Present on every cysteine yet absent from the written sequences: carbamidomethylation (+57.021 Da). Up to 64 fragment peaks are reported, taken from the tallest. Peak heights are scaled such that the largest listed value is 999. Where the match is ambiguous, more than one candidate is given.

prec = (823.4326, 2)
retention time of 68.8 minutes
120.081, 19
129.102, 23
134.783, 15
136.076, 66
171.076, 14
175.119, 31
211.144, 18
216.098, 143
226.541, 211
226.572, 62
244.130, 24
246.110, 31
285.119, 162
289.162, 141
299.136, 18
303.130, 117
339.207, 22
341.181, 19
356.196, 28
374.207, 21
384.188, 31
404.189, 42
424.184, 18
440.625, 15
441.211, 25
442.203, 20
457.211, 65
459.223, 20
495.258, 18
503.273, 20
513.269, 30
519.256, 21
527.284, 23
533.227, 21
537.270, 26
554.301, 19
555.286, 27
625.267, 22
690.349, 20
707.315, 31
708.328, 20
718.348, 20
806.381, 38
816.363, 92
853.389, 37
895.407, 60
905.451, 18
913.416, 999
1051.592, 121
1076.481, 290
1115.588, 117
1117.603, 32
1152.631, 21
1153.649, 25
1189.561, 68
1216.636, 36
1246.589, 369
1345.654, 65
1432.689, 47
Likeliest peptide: SGTLATPLVVGM(ox)GEAAR
Chance of being right: 0.90
Calculated monoisotopic mass: 1644.8505 Da; Error: +0.1 ppm; Backbone bonds with an ion: 7 of 16; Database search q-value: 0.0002
Labelled peaks: 175.12 is y1, 707.32 is y7, 806.38 is y8, 905.45 is y9, 1115.59 is y11, 1216.64 is y12, 246.11 is b3, 1051.59 is y11-CH4SO, 1152.63 is y12-CH4SO, 341.18 is b4-H2O, 513.27 is b6-H2O
Probable co-eluting peptide: TNSVGLYPPWEDGGR (2+), giving 216.10 is b2, 289.16 is y3, 303.13 is b3, 404.19 is y4, 459.22 is b5, 533.23 is y5, 816.36 is y7, 913.42 is y8, 1076.48 is y9, 1189.56 is y10, 1246.59 is y11, 1345.65 is y12, 1432.69 is y13

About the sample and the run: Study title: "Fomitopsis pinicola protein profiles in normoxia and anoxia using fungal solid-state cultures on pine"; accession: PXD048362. The sample was taken from Fomitopsis pinicola. The peptides result from digestion with trypsin. These spectra were measured on Orbitrap Exploris 480.